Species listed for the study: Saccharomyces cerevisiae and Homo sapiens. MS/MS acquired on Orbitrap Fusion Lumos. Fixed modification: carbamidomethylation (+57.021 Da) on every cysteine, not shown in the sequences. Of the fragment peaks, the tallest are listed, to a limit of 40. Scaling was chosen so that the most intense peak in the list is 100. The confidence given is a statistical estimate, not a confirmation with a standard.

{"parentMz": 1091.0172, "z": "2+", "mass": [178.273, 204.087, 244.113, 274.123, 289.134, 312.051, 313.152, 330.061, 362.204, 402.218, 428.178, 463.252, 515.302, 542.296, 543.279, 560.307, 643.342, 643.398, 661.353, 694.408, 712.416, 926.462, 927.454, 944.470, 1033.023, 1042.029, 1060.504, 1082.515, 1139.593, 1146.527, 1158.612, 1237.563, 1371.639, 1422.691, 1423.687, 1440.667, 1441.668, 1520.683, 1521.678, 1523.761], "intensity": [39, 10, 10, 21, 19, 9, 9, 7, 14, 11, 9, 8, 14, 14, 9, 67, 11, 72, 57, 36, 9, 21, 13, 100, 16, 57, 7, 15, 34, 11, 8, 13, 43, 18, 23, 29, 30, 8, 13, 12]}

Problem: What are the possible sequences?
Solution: KILCKS(+79.97)PQSDPADTPTNTK
ID confidence: 99%

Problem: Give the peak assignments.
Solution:
y3+: 362.204
y4+: 463.252
y5+: 560.307
y6+: 661.353
y9+: 944.470
y11+: 1146.527
y13+: 1371.639
b4+: 515.302
b5+: 643.398
b10+: 1237.563
b13+: 1520.683
y5-H2O+: 542.296
y5-NH3+: 543.279
y6-H2O+: 643.342
y9-H2O+: 926.462
y14-H3PO4+: 1440.667
b6-H3PO4+: 712.416
b10-H3PO4+: 1139.593
b14-H3PO4+: 1523.761
p-H3PO4++: 1042.029
p-NH3++: 1082.515
int. LC: 274.123
int. CK: 289.134
int. PQS: 313.152
int. LCK: 402.218
int. PQSD: 428.178
y9-H2O+ isotope: 927.454
y14-H3PO4+ isotope: 1441.668
b13+ isotope: 1521.678

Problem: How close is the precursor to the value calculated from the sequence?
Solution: The calculated m/z equals 1091.0165; accordingly, the error equals +0.6 ppm.

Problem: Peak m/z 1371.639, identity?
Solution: m/z 1371.639 is identified as y13+, representing the last 13 residues (PQSDPADTPTNTK), charge 1+.